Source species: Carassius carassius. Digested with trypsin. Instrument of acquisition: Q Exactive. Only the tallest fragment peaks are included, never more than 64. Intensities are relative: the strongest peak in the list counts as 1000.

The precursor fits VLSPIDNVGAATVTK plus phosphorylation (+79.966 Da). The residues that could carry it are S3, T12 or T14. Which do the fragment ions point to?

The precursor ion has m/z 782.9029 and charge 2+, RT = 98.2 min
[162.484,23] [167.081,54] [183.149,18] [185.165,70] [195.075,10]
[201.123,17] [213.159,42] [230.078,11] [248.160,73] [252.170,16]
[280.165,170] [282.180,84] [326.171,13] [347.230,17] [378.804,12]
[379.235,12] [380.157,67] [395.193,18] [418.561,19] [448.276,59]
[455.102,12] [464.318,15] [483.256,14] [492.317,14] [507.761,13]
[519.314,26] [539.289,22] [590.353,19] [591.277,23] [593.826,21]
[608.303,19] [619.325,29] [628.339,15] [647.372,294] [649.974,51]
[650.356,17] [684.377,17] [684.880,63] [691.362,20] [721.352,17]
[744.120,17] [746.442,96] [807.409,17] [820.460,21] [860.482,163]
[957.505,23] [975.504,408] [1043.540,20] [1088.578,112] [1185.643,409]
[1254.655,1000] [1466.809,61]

With the modification at S3, the peptide reads VLS[+79.9663]PIDNVGAATVTK. Putting the modification on S3 matches y7 at 647.372, y10 at 975.504 and y12 at 1185.643; putting it on T12 does not. Ion evidence (y7 at 647.372, y10 at 975.504 and y12 at 1185.643) fits S3, not T14.

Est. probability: 0.99
Peaks accounted for:
a2: 185.165
internal TV: 201.123
b2: 213.159
internal DN: 230.078
y2: 248.160
b3-H3PO4: 282.180
internal PID: 326.171
y3: 347.230
b4-H3PO4: 379.235
b3: 380.157
y4: 448.276
b5-H3PO4: 492.317
y5: 519.314
y6: 590.353
y7: 647.372
y14-H3PO4++: 684.377
y8: 746.442
b8-H3PO4: 820.460
y9: 860.482
y10-H2O: 957.505
y10: 975.504
y12: 1185.643
y13-H3PO4: 1254.655